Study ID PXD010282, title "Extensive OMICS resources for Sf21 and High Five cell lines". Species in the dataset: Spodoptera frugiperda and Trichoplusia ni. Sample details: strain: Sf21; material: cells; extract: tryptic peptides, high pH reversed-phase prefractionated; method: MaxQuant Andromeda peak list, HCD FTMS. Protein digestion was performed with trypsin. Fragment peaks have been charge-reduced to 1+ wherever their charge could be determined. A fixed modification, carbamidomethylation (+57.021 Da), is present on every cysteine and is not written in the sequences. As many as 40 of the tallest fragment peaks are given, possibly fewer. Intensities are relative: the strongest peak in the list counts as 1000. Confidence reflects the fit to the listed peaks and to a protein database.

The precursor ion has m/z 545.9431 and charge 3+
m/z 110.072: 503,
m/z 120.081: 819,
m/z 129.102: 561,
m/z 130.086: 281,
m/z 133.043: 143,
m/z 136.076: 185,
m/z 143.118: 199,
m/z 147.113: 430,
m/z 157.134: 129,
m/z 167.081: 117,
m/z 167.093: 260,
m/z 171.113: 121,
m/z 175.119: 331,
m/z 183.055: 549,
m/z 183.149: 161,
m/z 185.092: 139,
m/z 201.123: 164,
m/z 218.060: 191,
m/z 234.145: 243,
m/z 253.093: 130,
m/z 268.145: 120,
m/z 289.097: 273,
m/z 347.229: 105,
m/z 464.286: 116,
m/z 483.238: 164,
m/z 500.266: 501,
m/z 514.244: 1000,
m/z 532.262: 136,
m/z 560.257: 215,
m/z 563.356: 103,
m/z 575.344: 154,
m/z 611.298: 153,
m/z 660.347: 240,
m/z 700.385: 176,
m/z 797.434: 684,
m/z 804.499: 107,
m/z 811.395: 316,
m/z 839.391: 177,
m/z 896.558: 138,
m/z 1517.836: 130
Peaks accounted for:
175.119 → y1+
483.238 → y4-NH3+
500.266 → y4+
514.244 → b4+
611.298 → b5+
700.385 → y6+
797.434 → y7+
811.395 → a7+
839.391 → b7+
Likeliest peptide: REPMPPMPSLPPMR
Probability correct: 90%
Modifications: none
Calculated mass: 1634.8095 Da
Share of listed intensity explained: 33%
Bond coverage: 6 of 13
Residues the ladder does not order: R1-M4, P6-M7, S9-L10, P11-M13